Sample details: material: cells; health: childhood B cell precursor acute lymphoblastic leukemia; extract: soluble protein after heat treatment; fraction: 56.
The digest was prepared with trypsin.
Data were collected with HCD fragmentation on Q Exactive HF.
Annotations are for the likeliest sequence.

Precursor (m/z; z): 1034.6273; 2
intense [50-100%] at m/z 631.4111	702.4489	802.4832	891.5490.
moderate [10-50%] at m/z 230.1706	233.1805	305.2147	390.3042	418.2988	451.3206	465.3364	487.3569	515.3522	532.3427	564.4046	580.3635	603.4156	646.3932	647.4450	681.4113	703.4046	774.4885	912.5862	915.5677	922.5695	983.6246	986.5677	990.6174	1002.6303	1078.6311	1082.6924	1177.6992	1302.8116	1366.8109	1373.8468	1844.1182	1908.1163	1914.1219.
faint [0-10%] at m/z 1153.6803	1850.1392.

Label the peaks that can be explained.
- y1 +K(+304.21), 451.32
- y2 +L, 564.40
- y5 +FQM(+15.99), 986.57
- y9, 1366.81
- b1 +(+304.21)-L, 418.30
- b2 +N, 532.34
- b3 +V, 631.41
- b4 +A, 702.45
- b6 +PL, 912.59
- b7 +A, 983.62
- b8 +V, 1082.69
- y3-CH4SO, 647.45
- y5-CH4SO, 922.57
- y9-CH4SO, 1302.81
- y10-CH4SO, 1373.85
- a1, 390.30
- a3, 603.42
- prec-CH4SO²⁺, 1002.63
- whole tag, 305.21

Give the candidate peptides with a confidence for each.
(+304.21)-LNVAPLAVFQM(+15.99)LK(+304.21)
Assignment confidence: confident

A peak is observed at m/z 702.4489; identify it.
The m/z 702.4489 peak is b4, meaning the first 4 residues (LNVA), charge 1+.

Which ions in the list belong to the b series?
b1, b2, b3, b4, b6, b7 and b8.

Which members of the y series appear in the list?
y1, y2, y5 and y9.

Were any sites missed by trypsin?
No site was missed.